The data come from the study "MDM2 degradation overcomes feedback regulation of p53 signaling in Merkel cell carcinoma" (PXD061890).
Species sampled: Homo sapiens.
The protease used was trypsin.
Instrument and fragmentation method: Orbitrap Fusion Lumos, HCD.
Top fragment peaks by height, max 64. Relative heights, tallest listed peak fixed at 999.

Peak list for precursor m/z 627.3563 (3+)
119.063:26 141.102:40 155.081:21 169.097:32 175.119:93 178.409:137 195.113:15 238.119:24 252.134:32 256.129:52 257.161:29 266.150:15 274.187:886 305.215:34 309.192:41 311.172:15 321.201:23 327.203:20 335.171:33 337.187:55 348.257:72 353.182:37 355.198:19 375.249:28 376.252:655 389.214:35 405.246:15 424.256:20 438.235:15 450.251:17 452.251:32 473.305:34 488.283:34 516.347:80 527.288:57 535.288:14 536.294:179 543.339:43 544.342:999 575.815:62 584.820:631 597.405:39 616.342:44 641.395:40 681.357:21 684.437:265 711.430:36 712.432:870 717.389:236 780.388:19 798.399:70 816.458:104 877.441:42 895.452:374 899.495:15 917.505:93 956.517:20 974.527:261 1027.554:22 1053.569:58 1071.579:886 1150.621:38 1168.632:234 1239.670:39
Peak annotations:
mz,ion
141.102,int. PA-CO
155.081,int. PG
169.097,int. PA
175.119,y1
195.113,y3(2+)
238.119,int. PGT-H2O
252.134,int. PPG
256.129,int. PGT
257.161,y2-NH3
266.150,int. PAP
274.187,y2
305.215,tag ion
337.187,int. PAPA
348.257,a1
353.182,int. PPGT
355.198,int. PGTV
376.252,b1
389.214,y3
450.251,y8-H2O(2+)
452.251,int. PPGTV
473.305,b2
488.283,y4
516.347,a3
527.288,y10-H2O(2+)
536.294,y10(2+)
544.342,b3
575.815,y11-H2O(2+)
584.820,y11(2+)
616.342,y5
641.395,b4
684.437,a5
712.432,b5
717.389,y6
816.458,y7
899.495,y8-H2O
917.505,y8
956.517,y9-H2O
974.527,y9
1053.569,y10-H2O
1071.579,y10
1150.621,y11-H2O
1168.632,y11
1239.670,y12
Best candidate: (+304.21)-APAPAPPGTVTQVDVR - near certain, 99%
Calculated mass: 1879.0488 Da | Precursor mass error: -0.9 ppm | Bond coverage: 15 of 15 | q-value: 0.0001 | Taxon: Homo sapiens | Measured neutral mass: 1879.047 Da | Order taken from the database: none